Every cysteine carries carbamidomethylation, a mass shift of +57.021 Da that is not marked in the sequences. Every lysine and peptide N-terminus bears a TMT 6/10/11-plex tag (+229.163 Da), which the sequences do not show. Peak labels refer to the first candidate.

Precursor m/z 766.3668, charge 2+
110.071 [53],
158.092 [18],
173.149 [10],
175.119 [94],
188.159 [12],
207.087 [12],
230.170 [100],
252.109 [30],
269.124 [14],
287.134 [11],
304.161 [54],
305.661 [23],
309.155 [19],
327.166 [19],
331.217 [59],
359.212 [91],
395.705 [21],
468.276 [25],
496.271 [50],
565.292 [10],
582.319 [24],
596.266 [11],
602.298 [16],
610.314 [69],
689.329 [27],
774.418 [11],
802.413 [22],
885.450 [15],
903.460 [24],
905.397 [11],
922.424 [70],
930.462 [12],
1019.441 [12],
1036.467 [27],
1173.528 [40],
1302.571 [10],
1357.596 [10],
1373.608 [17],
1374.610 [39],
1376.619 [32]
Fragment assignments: 175.119: y1 +R | 304.161: y2 +E | 596.266: y4 +YE | 922.424: y7 +PTQ | 1036.467: y8 +N | 1173.528: y9 +H | 359.212: b1 +E | 496.271: b2 +H | 610.314: b3 +N | 158.092: y1-NH3 | 287.134: y2-NH3 | 905.397: y7-NH3 | 1019.441: y8-NH3 | 395.705: b5-H2O++ | 331.217: a1 | 468.276: a2 | 582.319: a3 | 252.109: internal-HN | 309.155: internal-PTQ-H2O | 327.166: internal-PTQ | 110.071: immonium H | 230.170: intact tag
Suggested sequence: EHNPTQYEER [99%]
PTMs: only the fixed ones
Elemental formula: C62[13C]4H99N18[15N]O23
Share of listed intensity explained: 74%
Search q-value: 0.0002
Observed mass: 1530.719 Da
Order taken from the database: P4-Q6, Y7-E8

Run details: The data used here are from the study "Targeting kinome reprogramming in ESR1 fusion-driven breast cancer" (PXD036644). The study's record names Homo sapiens and Mus musculus. Sample conditions: material: patient-derived xenograft tumor; clinical group: ER-positive breast cancer; fraction: 04. Enzyme used for proteolysis: trypsin. MS2 spectra: HCD, acquired on LTQ Orbitrap.